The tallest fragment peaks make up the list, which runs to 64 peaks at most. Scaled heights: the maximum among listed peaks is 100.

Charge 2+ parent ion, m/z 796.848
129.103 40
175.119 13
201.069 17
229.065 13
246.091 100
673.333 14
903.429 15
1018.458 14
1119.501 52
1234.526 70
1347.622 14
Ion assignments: y1 +R at 175.119 | y5 at 673.333 | y7 +TQ(deam) at 903.429 | y8 +D at 1018.458 | y9 +T at 1119.501 | y10 +D at 1234.526 | y11 +I at 1347.622 | b2 +MN at 246.091 | b2-NH3 at 229.065
Peptide: MNIDTDTQ(deam)YAYTR - 98%
Molecular formula: C67H101N17O26S
Calculated monoisotopic mass: 1591.6824 Da
Order not shown by the fragments: M1-N2, T7-Q8, Y9-T12

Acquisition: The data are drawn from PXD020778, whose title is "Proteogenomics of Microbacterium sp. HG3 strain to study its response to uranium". In terms of species, the sample is from Microbacterium sp. Sample details: strain: HG3. The digest was prepared with trypsin. The data come from Q Exactive HF.